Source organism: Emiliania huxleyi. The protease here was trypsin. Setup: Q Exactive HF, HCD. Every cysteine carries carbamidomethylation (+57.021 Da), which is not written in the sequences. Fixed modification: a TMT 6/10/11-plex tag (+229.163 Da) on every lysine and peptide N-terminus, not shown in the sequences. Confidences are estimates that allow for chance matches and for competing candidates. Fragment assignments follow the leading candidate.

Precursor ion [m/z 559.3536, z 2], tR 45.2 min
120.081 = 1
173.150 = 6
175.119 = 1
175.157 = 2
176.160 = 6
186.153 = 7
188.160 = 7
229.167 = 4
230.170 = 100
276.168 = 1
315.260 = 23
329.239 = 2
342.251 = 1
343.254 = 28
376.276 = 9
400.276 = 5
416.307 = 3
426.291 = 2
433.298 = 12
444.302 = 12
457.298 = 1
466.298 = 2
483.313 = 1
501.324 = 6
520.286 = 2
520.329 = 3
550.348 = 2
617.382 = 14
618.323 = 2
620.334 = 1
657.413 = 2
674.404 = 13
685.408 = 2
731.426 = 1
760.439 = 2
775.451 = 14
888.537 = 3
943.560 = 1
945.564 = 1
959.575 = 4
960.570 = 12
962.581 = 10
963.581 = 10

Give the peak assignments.
m/z 230.170: cleaved tag
m/z 315.260: a(1)
m/z 343.254: b(1)
m/z 376.276: y(1)
m/z 416.307: a(2)
m/z 426.291: b(2)-18
m/z 433.298: y(2)
m/z 444.302: b(2)
m/z 483.313: b(3)-18
m/z 501.324: b(3)
m/z 520.329: y(3)
m/z 550.348: precursor-18^2+
m/z 617.382: y(4)
m/z 657.413: a(5)
m/z 674.404: y(5)
m/z 685.408: b(5)
m/z 775.451: y(6)

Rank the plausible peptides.
LTGPSGK [confident]

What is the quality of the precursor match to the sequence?
Computed m/z 559.3527, giving +1.6 ppm error.

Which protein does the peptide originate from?
ferredoxin--NADP(+) reductase (EMIHUDRAFT_361737, R1FYC1), residues 211 to 217; the same sequence is also encoded elsewhere (other genes: 6).

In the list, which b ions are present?
b1, b2, b3 and b5.

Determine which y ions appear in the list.
y1, y2, y3, y4, y5 and y6.